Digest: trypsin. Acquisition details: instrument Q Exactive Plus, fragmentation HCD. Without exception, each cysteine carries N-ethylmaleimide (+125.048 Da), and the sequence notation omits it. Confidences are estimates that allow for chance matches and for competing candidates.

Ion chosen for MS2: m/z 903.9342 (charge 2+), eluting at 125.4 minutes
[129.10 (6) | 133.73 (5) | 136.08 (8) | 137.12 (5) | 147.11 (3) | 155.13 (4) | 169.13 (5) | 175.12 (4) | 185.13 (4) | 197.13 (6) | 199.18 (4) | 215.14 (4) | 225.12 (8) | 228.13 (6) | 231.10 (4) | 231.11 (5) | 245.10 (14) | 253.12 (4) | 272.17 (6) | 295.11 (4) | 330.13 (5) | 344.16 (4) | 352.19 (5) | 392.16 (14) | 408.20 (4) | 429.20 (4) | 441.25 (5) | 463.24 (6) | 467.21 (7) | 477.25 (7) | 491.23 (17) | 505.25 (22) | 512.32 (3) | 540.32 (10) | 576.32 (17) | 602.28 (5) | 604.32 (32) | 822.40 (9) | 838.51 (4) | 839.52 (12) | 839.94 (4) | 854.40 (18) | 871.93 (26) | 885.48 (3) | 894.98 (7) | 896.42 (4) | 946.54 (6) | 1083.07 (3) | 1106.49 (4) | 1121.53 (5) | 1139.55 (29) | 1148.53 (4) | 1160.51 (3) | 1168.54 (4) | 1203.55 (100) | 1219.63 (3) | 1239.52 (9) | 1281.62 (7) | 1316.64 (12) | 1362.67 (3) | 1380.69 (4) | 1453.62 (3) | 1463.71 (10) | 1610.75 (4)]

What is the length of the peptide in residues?
It has 15 residues.

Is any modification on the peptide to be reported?
Yes, report oxidation on M3 and oxidation on M12.

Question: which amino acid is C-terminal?
Arginine, written R.

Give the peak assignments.
y10 at 1203.55, b5 at 604.32, y10-CH4SO at 1139.55, precursor-CH4SO^2 at 871.93, PM(ox)FL internal at 505.25, y14^2 at 854.40, a5 at 576.32, b4 at 491.23, PM(ox)F internal at 392.16, y11 at 1316.64, y12 at 1463.71, b5-CH4SO at 540.32, y14-CH4SO^2 at 822.40, b2 at 197.13, a4 at 463.24, y2 at 272.17, a2 at 169.13, y10^2 at 602.28, b3 at 344.16, y1 at 175.12, M(ox)FL internal at 408.20, y9 at 1106.49, y13 at 1610.75

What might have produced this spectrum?
VPM(ox)FLPSSCLTM(ox)APR
How sure: 99%
Next best: -

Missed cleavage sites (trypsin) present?
No missed sites.

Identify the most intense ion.
At m/z 1203.55: y10, corresponding to the last 10 residues (PSSCLTMAPR), charge 1+.

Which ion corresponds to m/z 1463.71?
The ion observed at m/z 1463.71 is y12. It represents the last 12 residues (FLPSSCLTMAPR), charge 1+.